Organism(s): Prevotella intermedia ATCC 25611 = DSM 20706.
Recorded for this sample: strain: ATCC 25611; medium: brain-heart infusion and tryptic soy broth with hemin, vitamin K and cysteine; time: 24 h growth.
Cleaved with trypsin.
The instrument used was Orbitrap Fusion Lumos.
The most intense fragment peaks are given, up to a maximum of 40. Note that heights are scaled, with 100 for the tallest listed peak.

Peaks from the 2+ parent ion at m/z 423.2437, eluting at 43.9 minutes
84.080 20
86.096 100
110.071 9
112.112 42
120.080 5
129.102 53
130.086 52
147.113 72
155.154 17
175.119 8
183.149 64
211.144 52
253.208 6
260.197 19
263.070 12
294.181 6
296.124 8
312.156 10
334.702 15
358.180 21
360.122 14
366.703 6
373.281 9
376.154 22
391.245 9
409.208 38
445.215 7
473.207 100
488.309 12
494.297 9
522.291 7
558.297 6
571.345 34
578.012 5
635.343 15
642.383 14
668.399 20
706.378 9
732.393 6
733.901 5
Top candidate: (+26)-IAM(ox)DLLK [fairly confident, 90%]
Modifications: an acetaldehyde adduct on the N-terminus and oxidation on M3 | Calculated mass: 844.4728 Da | Error: +0.0 ppm | Share of listed intensity explained: 84% | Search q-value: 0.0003
Fragment ions:
84.080 20 Imm-K-NH3
86.096 100 Imm-L/I
110.071 9 ?
112.112 42 a1
120.080 5 ?
129.102 53 y1-H2O
130.086 52 y1-NH3
147.113 72 y1
155.154 17 ?
175.119 8 ?
183.149 64 a2
211.144 52 b2
253.208 6 ?
260.197 19 y2
263.070 12 internal-M(ox)D
294.181 6 b3-CH4SO
296.124 8 ?
312.156 10 ?
334.702 15 ?
358.180 21 b3
360.122 14 ?
366.703 6 ?
373.281 9 y3
376.154 22 internal-M(ox)DL
391.245 9 precursor-CH4SO(2+)
409.208 38 b4-CH4SO
445.215 7 a4
473.207 100 b4
488.309 12 y4
494.297 9 ?
522.291 7 b5-CH4SO
558.297 6 ?
571.345 34 y5-CH4SO
578.012 5 ?
635.343 15 y5
642.383 14 y6-CH4SO
668.399 20 ?
706.378 9 y6
732.393 6 ?
733.901 5 ?